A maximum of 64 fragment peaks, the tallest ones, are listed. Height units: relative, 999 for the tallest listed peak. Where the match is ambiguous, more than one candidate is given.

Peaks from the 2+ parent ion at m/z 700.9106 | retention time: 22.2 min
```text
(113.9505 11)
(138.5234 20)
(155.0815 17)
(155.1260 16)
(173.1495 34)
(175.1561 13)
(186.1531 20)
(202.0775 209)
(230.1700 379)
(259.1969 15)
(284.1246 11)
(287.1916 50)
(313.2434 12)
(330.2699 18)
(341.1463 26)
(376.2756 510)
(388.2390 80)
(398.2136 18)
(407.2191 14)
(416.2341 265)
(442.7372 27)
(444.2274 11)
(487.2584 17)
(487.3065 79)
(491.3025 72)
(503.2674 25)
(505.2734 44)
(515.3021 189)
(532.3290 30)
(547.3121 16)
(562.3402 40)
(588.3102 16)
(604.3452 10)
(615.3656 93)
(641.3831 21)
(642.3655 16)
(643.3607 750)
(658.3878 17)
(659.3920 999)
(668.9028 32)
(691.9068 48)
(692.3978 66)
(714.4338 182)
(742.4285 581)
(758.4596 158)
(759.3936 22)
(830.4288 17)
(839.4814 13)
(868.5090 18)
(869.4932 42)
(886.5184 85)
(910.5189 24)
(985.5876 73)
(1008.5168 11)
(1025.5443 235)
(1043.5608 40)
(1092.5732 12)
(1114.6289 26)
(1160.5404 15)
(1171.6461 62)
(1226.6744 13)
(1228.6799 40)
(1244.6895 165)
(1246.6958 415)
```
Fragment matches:
  376.2756 y1
  491.3025 y2
  562.3402 y3
  659.3920 y4
  758.4596 y5
  886.5184 y6
  985.5876 y7
  1114.6289 y8
  287.1916 b1
  416.2341 b2
  515.3021 b3
  643.3607 b4
  742.4285 b5
  839.4814 b6
  910.5189 b7
  1025.5443 b8
  641.3831 y4-H2O
  642.3655 y4-NH3
  868.5090 y6-H2O
  869.4932 y6-NH3
  1008.5168 b8-NH3
  259.1969 a1
  388.2390 a2
  487.3065 a3
  615.3656 a4
  714.4338 a5
  691.9068 p-H2O++
  692.3978 p-NH3++
  284.1246 int. PAD
  230.1700 whole tag
Candidate: (+229.16)-GEVQVPADK(+229.16) (0.99)
Mods: a TMT 6/10/11-plex tag on the N-terminus and a TMT 6/10/11-plex tag on K9
Molecular formula: C56[13C]8H107N13[15N]2O19
Calculated monoisotopic mass: 1399.8077 Da
Error: -0.7 ppm
Intensity explained: 78%
Bonds covered: 8 of 8
Peptide ends: one end was not made by the enzyme
Order not fixed by the main ion series: none

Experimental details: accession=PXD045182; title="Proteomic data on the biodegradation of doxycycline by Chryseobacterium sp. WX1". This sample is of Chryseobacterium sp. P567 origin. The sample: strain: WX1; material: cells; time: 24 h; medium: doxycycline degradation medium. Digestion of the proteins employed trypsin. Measured on Orbitrap Exploris 480 (HCD).